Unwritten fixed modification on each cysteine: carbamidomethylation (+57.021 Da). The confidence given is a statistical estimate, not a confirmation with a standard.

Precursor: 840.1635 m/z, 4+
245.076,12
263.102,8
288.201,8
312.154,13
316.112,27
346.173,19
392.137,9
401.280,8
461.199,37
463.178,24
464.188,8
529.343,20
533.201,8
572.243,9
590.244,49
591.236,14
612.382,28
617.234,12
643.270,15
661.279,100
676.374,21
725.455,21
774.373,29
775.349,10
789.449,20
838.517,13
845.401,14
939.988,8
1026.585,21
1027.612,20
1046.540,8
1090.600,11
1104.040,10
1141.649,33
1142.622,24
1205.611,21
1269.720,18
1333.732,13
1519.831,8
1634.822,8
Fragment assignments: 288.201 is y2 +LR | 401.280 is y3 +L | 529.343 is y4 +Q | 676.374 is y5 +M[Oxidation] | 789.449 is y6 +I | 1090.600 is y9 +STL | 1333.732 is y11 +KD | 346.173 is b3 +[Delta:H(2)C(2)]-TAF | 461.199 is b4 +D | 590.244 is b5 +E | 661.279 is b6 +A | 774.373 is b7 +I | 845.401 is b8 +A | 612.382 is y5-CH4SO | 1141.649 is y10-CH4SO | 1519.831 is y13-CH4SO | 572.243 is b5-H2O | 643.270 is b6-H2O | 245.076 is DE internal | 263.102 is FD internal | 316.112 is DEA internal | 463.178 is AFDE internal
Rank 1: [Delta:H(2)C(2)]-TAFDEAIAELDTLNEDSYKDSTLIM[Oxidation]QLLR
Match confidence: tentative
Observed mass: 3356.625 Da

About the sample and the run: Sampled organism(s): Mus musculus. Sample conditions: material: cerebral cortex; genotype: Cre control; sex: male; time: 3 months of age; extract: anti-14-3-3θ immunoprecipitation. Proteins were proteolysed with trypsin. Instrument and fragmentation method: LTQ Orbitrap Velos, HCD.